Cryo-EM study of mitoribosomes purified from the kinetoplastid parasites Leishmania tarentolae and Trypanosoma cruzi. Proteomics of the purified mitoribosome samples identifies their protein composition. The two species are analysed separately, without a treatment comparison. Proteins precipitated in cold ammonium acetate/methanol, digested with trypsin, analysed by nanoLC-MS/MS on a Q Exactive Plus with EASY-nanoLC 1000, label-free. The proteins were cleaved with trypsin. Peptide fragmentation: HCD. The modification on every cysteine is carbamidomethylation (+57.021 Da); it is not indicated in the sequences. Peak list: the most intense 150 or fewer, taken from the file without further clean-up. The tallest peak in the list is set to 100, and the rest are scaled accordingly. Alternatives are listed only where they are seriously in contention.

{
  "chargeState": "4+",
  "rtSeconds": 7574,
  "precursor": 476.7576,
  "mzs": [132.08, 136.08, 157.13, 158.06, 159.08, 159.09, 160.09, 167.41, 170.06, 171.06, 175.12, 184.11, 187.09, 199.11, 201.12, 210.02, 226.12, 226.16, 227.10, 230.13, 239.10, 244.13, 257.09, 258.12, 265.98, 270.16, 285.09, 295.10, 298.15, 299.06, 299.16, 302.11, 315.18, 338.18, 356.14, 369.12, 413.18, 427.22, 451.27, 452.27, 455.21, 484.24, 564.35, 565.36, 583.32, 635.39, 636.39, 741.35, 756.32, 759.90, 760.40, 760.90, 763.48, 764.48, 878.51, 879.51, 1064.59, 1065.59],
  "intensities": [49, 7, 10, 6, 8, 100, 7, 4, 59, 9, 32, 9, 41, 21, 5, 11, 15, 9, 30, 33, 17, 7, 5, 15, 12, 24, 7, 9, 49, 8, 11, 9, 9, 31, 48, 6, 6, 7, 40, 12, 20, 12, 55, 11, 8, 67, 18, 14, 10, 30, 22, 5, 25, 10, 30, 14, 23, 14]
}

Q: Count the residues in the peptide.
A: 15 residues in total.

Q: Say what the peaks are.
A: y1 +R = 175.12 | y2 +Y = 338.18 | y3 +L = 451.27 | y4 +L = 564.35 | y5 +A = 635.39 | y6 +K = 763.48 | y7 +D = 878.51 | y8 +W = 1064.59 | y12^2 = 759.90 | b2 +AW = 258.12 | b6 = 741.35 | a2 = 230.13 | internal-PE-28 = 199.11 | internal-KP = 226.16 | internal-PE = 227.10 | internal-DK = 244.13 | internal-WD = 302.11 | internal-WK = 315.18 | internal-PEE = 356.14 | internal-PEEV = 455.21 | internal-KPEE = 484.24 | internal-PEEVWD = 756.32 | imm Y = 136.08 | imm W = 159.09 | imm W M+1 = 160.09 | y3 M+1 = 452.27 | y4 M+1 = 565.36 | y5 M+1 = 636.39 | y12^2 M+1 = 760.40 | y12^2 M+2 = 760.90 | y6 M+1 = 764.48 | y7 M+1 = 879.51 | y8 M+1 = 1065.59

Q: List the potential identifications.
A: AWKPEEVWDKALLYR
Reliability: very high, 99%
Other possibilities: nothing close